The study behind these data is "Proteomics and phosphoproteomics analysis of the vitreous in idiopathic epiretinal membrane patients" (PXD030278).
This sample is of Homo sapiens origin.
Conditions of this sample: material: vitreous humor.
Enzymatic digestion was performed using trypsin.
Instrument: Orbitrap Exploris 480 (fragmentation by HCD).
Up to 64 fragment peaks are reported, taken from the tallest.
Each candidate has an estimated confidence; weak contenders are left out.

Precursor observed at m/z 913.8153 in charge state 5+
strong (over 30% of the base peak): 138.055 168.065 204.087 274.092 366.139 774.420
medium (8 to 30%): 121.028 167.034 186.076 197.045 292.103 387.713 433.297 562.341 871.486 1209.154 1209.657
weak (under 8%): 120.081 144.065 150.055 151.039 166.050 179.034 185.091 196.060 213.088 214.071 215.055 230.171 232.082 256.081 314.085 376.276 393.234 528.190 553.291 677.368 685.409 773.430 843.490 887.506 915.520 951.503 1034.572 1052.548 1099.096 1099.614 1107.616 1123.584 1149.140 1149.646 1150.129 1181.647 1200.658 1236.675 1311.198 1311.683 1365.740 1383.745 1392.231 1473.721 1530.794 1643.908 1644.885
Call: [+229.1629]-YLGNATAIFFLPDEGK[+229.1629] with an N-glycan of about 2351 Da, composition not settled
P(correct): 90%
Also possible: none close
Neutral mass: 4564.040 Da
Assigned peaks:
mz,ion
120.081,imm(F)
138.055,ox HexNAc fragment
144.065,ox HexNAc fragment
168.065,ox HexNAc-2H2O
185.091,int PD-CO
186.076,ox HexNAc-H2O
204.087,ox HexNAc
213.088,int PD
230.171,tag ion
366.139,ox HexHexNAc
376.276,y1
387.713,y5++
393.234,b1
433.297,y2
528.190,ox Hex2HexNAc
562.341,y3
677.368,y4
774.420,y5
887.506,y6
1034.572,y7
1107.616,Y0++
1181.647,y8
1209.154,Y1++
1209.657,Y1++ isotope